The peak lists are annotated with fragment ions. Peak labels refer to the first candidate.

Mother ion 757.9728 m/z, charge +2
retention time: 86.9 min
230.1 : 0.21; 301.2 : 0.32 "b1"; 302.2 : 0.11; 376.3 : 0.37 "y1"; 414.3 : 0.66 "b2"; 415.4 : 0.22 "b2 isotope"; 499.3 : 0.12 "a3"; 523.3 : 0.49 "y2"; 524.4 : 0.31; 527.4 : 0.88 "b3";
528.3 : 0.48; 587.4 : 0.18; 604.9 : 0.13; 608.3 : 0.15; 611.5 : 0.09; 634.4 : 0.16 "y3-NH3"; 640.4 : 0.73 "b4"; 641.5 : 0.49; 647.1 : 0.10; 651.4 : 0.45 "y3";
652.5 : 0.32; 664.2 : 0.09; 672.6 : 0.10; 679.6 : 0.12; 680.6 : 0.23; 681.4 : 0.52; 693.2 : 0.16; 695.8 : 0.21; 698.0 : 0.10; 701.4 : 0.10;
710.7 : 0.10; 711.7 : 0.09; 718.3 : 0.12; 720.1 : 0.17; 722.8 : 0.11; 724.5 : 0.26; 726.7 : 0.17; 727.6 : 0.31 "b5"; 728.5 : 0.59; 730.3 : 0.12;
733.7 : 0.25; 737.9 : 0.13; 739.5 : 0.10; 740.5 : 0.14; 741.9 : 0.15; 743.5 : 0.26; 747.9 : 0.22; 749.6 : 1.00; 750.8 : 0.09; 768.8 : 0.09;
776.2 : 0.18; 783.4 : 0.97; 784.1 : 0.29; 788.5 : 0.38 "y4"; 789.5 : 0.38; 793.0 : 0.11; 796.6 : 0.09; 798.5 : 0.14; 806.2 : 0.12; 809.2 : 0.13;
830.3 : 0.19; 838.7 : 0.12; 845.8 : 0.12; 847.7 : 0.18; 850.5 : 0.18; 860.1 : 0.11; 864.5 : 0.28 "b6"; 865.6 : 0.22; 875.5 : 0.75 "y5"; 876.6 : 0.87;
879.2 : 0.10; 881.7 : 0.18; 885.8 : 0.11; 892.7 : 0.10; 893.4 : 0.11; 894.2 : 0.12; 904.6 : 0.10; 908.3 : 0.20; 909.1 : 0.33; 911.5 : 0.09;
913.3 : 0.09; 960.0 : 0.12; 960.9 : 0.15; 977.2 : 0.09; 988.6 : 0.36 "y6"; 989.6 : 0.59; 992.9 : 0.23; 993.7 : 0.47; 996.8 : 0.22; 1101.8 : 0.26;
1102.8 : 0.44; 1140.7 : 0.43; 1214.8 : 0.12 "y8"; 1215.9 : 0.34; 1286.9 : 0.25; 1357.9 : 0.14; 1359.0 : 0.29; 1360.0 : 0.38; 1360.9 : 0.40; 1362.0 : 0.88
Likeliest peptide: [+229.1629]-ALLLSHQFK[+229.1629] (fairly high)
Mods: a TMT 6/10/11-plex tag on the N-terminus and a TMT 6/10/11-plex tag on K9; Elemental formula: C66[13C]8H121N15[15N]2O16; Error: -5.0 ppm; Explained intensity: 25%; Bonds covered: 8 of 8; Source protein: Transmembrane protein 201 (TMEM201, Q5SNT2); Location: 184-192; Organism: Homo sapiens; Order not shown by the fragments: none

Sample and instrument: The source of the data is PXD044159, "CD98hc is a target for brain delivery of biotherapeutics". The sample analysed here came from Homo sapiens. Enzymatic digestion was performed using trypsin. The instrument was Orbitrap Fusion, and the fragmentation method was CID. Fragment masses are of low resolution, good to about 0.5 m/z.